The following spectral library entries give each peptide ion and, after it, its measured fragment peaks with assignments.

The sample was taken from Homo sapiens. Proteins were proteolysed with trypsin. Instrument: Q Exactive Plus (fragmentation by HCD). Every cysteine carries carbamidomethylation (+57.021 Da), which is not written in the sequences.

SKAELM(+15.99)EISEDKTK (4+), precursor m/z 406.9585
120.081 16.0
129.066 5.3
129.103 82.5 (y1-H2O)
130.087 16.6 (y1-NH3)
136.076 17.8
143.118 5.0
147.113 21.9 (y1)
155.082 6.6
158.092 4.4
166.062 7.3
169.097 5.3
169.134 6.7
171.113 5.2
173.092 3.7
173.128 4.0
175.119 27.7
183.113 3.4
183.150 12.5
197.129 12.0
199.108 32.5 (b2-NH3)
201.087 4.3
211.144 10.7
213.087 3.3
215.139 11.1
216.134 5.7 (b2)
217.134 8.3
220.108 4.5
221.111 6.4
226.120 6.2
227.103 36.9
230.150 4.1 (y2-H2O)
237.135 18.2
238.138 18.4
240.134 5.3
244.130 4.5
244.166 4.7
248.161 6.1 (y2)
260.197 8.4
264.116 4.6
272.172 5.1
275.126 3.9
278.154 3.5
304.162 3.4
324.166 3.4
335.193 4.1
340.187 3.9
341.681 6.6
350.685 48.0
354.183 4.6 (y6 2+)
377.217 4.2
398.212 4.7
416.215 3.4 (b4)
472.283 4.2
474.268 100.0
491.283 4.9 (y4)
516.242 4.6
529.300 5.0 (b5)
567.326 3.6
585.300 9.4
603.311 23.7
628.381 4.7
700.363 25.4
707.358 11.7 (y6)
714.393 3.7
Posterior probability: 0.99